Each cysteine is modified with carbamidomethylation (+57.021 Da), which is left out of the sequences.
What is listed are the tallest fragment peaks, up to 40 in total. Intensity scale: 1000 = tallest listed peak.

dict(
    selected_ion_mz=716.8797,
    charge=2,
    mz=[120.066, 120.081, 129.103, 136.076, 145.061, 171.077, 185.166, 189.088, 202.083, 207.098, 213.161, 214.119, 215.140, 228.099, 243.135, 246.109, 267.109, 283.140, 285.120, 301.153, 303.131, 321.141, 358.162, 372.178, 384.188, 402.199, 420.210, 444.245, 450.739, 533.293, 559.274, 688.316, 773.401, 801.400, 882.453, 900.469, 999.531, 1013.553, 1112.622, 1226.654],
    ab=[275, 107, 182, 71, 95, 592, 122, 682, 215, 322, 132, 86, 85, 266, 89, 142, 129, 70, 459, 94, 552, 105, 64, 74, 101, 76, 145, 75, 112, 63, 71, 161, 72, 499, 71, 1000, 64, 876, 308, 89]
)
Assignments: 120.066 = y1 | 145.061 = int(GS) | 185.166 = int(IV-CO) | 189.088 = y2-H2O | 202.083 = int(GGS) | 207.098 = y2 | 213.161 = int(IV) | 214.119 = int(VGG) | 215.140 = int(EI-CO) | 243.135 = int(EI) | 246.109 = y3-H2O | 301.153 = int(VGGS) | 303.131 = y4-H2O | 321.141 = y4 | 358.162 = int(IDE) | 402.199 = y5-H2O | 420.210 = y5 | 444.245 = b4 | 450.739 = b8++ | 533.293 = y6 | 559.274 = b5 | 688.316 = b6 | 773.401 = a7 | 801.400 = b7 | 882.453 = b8-H2O | 900.469 = b8 | 1013.553 = b9 | 1112.622 = b10 | 1226.654 = b12
Leading candidate: KSDIDEIVLVGGST
Estimated confidence: high
Other candidates: none found
PTMs: none | Chemical formula: C61H105N15O24 | Monoisotopic mass: 1431.7457 Da | Precursor mass error: -0.6 ppm | Matched intensity: 76% | Bonds covered: 9 of 13 | Species: Mus musculus | Precursor neutral mass: 1431.745 Da | Peptide ends: one end was not made by the enzyme | Stretches of unproven order: K1-I4

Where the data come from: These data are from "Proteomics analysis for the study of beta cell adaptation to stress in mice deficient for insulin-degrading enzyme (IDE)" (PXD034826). Sample source (organism): Mus musculus. Experimental condition: strain: NOD; material: pancreatic islets. Digestion was done with trypsin. The instrument was timsTOF. These are deconvoluted peaks, so an ion of higher charge, the precursor included, can appear at its 1+ m/z.